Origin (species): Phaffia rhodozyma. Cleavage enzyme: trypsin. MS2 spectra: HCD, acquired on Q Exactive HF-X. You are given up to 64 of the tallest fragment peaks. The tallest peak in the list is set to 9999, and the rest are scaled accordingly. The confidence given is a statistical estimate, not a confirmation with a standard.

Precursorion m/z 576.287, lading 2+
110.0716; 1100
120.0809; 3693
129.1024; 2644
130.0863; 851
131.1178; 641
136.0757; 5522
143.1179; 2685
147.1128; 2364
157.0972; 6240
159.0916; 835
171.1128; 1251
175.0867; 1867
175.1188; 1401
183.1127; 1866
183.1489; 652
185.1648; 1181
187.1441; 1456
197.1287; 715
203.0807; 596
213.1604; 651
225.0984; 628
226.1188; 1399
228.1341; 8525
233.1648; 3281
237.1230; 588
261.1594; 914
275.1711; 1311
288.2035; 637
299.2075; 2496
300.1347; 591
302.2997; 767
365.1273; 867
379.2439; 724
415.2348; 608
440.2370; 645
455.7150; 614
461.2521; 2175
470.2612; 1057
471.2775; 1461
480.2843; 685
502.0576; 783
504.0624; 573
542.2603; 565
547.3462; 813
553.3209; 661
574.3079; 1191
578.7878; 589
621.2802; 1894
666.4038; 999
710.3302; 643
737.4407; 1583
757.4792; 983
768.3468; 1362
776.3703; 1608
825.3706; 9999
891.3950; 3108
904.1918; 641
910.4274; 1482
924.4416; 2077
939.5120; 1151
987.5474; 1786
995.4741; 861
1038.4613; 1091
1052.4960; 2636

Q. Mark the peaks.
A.
* 147.1128 = y_1+ +K
* 275.1711 = y_3+ +GA
* 461.2521 = y_4+ +W
* 621.2802 = y_5+ +C(cam)
* 768.3468 = y_6+ +F
* 825.3706 = y_7+ +G
* 924.4416 = y_8+ +V
* 995.4741 = y_9+ +A
* 1052.4960 = y_10+ +G
* 157.0972 = b_2+ +VG
* 228.1341 = b_3+ +A
* 130.0863 = y_1-NH3+
* 129.1024 = a_2+
* 143.1179 = internal AV-CO
* 171.1128 = internal AV
* 365.1273 = internal GFC(cam)
* 120.0809 = Imm-F
* 159.0916 = Imm-W

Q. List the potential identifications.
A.
1. VGAVGFC(cam)WGAK (confidence 99%)

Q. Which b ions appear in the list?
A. b2 and b3.

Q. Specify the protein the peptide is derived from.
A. Predicted hydrolase related to dienelactone hydrolase (A0A0F7SFI6), residues 135 to 145.